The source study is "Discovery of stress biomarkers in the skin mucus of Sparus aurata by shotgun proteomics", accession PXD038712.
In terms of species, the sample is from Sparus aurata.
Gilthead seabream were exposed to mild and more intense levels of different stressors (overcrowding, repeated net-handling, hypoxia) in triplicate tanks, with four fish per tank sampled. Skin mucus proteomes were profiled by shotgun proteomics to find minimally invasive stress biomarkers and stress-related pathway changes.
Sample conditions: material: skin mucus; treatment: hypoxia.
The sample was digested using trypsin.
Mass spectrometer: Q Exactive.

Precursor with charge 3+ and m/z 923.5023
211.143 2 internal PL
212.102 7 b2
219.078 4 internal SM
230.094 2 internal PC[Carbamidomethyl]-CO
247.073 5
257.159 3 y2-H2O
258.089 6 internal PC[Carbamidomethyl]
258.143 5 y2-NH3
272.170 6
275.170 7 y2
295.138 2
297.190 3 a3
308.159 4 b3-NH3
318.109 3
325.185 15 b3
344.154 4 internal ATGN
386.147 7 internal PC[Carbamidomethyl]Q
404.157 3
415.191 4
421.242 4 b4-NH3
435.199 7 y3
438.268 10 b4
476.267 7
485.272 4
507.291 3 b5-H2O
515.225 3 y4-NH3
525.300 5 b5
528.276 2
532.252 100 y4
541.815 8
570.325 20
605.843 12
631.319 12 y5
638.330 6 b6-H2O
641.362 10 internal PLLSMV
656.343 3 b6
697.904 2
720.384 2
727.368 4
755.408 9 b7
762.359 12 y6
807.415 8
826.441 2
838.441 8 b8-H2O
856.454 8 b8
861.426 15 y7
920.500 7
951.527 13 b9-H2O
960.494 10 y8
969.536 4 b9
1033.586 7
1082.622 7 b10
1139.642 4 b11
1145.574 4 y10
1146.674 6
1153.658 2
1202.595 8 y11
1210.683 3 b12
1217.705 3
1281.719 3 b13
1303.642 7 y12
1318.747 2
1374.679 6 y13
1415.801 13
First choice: NPLLSMVTLLGAAIATGNAVVMVPC[Carbamidomethyl]QK
Assignment confidence: confident
Modifications: carbamidomethylation on C25 | Explained intensity: 72% | Backbone bonds with an ion: 23 of 26 | Protein match: Aldehyde dehydrogenase 16 family, member A1 (aldh16a1, A0A671X9Q7) | Location: 662-688 | Taxon: Sparus aurata